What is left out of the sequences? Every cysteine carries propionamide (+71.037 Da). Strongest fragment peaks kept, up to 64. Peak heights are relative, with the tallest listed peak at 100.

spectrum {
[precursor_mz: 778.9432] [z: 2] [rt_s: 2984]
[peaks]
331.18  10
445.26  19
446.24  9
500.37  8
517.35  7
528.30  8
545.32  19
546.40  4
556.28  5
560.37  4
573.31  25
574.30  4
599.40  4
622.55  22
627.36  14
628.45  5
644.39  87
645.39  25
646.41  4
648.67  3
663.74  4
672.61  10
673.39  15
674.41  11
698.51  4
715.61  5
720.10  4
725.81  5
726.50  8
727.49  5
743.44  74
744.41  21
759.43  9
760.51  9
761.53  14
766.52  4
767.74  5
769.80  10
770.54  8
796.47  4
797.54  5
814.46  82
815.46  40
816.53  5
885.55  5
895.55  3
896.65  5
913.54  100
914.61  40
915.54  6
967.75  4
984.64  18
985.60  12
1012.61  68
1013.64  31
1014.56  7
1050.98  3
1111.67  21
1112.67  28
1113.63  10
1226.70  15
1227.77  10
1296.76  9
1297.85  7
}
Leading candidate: LFGQVVVAVAQNPSK
Chance of being right: 99%
Precursor mass error: -0.2 ppm
Matched intensity: 77%
Cleavages seen: 9 of 14
Residues whose order the peaks leave open: L1-F2, G3-Q4, V9-A10, P13-K15
Peak identities: y_3 at 331.18 | y_4 at 445.26 | b_4 at 446.24 | a_5 at 517.35 | b_5-NH3 at 528.30 | b_5 at 545.32 | b_5 iso1 at 546.40 | y_5 at 573.31 | y_5 iso1 at 574.30 | b_6-NH3 or y_6-NH3 at 627.36 | y_6 or b_6 at 644.39 | y_7 at 743.44 | y_7 iso1 at 744.41 | parent-H2O++ at 769.80 | y_8 at 814.46 | y_8 iso1 at 815.46 | a_9 at 885.55 | y_9 at 913.54 | y_9 iso1 at 914.61 | b_10 at 984.64 | b_10 iso1 at 985.60 | y_10 at 1012.61 | y_10 iso1 at 1013.64 | y_11 at 1111.67 | b_11 at 1112.67 | b_11 iso1 at 1113.63 | b_12 at 1226.70 | b_12 iso1 at 1227.77 | y_13 at 1296.76 | y_13 iso1 at 1297.85

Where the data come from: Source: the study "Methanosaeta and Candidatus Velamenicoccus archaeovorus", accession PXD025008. Sample conditions: run type: fraction series; organism: Methanosaeta and Candidatus Velamenicoccus archaeovorus (enrichment culture); material: cells; medium: methanogenic medium with limonene as carbon source; extract: 10 000 S pellet (10kS cells); fraction: gel slice 10. The protein sample was treated with trypsin for digestion. Spectra were recorded on LTQ Orbitrap Velos using CID fragmentation. Fragment m/z values are accurate only to about 0.5.